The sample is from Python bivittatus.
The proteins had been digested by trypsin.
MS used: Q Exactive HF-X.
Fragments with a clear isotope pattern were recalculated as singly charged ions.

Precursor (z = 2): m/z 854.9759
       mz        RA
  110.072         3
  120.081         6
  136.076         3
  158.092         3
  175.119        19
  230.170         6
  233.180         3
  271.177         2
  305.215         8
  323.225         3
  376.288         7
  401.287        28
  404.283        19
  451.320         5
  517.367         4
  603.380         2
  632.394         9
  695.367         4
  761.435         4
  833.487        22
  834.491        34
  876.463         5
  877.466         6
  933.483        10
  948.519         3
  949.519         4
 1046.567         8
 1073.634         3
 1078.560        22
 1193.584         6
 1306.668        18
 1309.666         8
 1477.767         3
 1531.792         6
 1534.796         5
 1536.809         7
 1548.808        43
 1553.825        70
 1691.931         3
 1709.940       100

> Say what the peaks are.
- 175.119: y1
- 401.287: y3
- 833.487: y7
- 948.519: y8
- 404.283: b1
- 517.367: b2
- 632.394: b3
- 761.435: b4
- 876.463: b5
- 933.483: b6
- 1046.567: b7
- 158.092: y1-17
- 271.177: y2-17
- 376.288: a1
- 120.081: imm. F
- 305.215: cleaved tag

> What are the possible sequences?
{"[+304.2071]-VIDEDGLFDLIR": "near certain, 99%"}

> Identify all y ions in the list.
y1, y3, y7 and y8.

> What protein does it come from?
Replication factor C subunit 1 (RFC1, A0A9F5MYD8), residues 476 to 487.

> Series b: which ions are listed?
b1, b2, b3, b4, b5, b6 and b7.

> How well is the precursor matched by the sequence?
Calculated m/z 854.9757 implies an error of +0.3 ppm.